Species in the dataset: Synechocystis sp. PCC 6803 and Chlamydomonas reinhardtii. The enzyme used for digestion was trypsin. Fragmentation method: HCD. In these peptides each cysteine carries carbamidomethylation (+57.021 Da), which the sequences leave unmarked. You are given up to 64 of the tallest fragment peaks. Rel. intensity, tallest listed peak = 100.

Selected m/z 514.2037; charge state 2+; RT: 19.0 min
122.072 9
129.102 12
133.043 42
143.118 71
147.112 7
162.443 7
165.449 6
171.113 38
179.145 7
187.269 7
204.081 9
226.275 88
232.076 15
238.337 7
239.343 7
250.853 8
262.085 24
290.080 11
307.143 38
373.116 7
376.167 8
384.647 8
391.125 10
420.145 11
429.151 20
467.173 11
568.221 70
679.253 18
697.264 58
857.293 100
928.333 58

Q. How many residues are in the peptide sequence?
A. Number of residues: 8.

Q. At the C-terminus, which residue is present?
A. Lysine [K].

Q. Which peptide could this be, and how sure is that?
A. VACETCCK
How sure: very strong, 99%
Alternatives: -

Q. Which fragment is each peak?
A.
y1 +K	147.112
y2 +C	307.143
y3 +C	467.173
y4 +T	568.221
y5 +E	697.264
y6 +C	857.293
y6^2	429.151
y7 +A	928.333
b2 +VA	171.113
y1-H2O	129.102
y5-H2O	679.253
y6-H2O^2	420.145
a2	143.118
internal AC-CO	204.081
internal AC	232.076
internal TC	262.085
internal CE	290.080
internal CET-H2O	373.116
internal CET	391.125
Imm-C(cam)	133.043